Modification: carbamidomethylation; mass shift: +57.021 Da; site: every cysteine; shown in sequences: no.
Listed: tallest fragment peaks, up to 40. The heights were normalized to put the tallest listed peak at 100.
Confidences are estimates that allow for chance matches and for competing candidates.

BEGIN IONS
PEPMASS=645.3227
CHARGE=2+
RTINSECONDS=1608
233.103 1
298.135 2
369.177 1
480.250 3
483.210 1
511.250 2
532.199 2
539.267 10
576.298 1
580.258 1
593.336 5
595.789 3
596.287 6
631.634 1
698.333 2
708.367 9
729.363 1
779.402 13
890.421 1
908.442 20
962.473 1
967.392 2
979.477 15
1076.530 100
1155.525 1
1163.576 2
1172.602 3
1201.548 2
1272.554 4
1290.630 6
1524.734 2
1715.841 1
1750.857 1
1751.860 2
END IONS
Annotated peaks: y4 (480.250); y5 (593.336); y6 (708.367); y7 (779.402); y8 (908.442); y9 (979.477); y10 (1076.530); y11(2+) (595.789); b5 (511.250); PAE internal (298.135); PAEA internal (369.177)
Interpretation: VNPAEADIFTGR (prob. 99%)
PTMs: none | Molecular formula: C56H88N16O19 | Precursor error: -8.0 ppm | Backbone bonds with an ion: 8 of 11 | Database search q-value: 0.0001 | Protein: Amino acid permease/ SLC12A domain-containing protein (PDIGIT_LOCUS5441, A0A9W4XI21) | Measured neutral mass: 1288.631 Da | Residues whose order the peaks leave open: F9-R12

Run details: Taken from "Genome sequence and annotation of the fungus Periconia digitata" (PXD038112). The sample comes from Periconia digitata. Experimental condition: strain: Y3 (CNCM I-4278); material: mycelium. Protein cleavage by trypsin. Recorded on timsTOF Pro.